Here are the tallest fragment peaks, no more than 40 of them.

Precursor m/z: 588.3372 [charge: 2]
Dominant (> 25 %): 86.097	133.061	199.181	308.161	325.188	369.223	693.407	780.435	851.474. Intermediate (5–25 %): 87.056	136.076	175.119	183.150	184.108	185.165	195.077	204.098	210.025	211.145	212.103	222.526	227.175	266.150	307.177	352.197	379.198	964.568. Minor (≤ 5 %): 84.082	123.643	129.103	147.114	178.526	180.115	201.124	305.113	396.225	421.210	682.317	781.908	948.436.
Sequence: NPLASPNLPPR, fairly confident
Modified residues: none | Share of listed intensity explained: 73% | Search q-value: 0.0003 | Species: Sordaria macrospora | Measured neutral mass: 1174.660 Da | Order not shown by the fragments: N1-P2, P6-L8
Assigned peaks: 86.097 [immonium L/I]; 87.056 [a1]; 175.119 [y1]; 183.150 [internal-PL-CO]; 184.108 [a2]; 195.077 [b2-NH3]; 211.145 [internal-PL]; 212.103 [b2]; 307.177 [b3-H2O]; 308.161 [b3-NH3]; 325.188 [b3]; 352.197 [y3-NH3]; 369.223 [y3]; 379.198 [b4-NH3]; 396.225 [b4]; 693.407 [y6]; 780.435 [y7]; 851.474 [y8]; 964.568 [y9]

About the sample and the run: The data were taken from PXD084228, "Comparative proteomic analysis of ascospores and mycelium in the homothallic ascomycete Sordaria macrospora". The material is from Sordaria macrospora. Sample conditions: genotype: wild type; medium: SWG medium. Digest: trypsin. These are HCD spectra acquired on Q Exactive HF.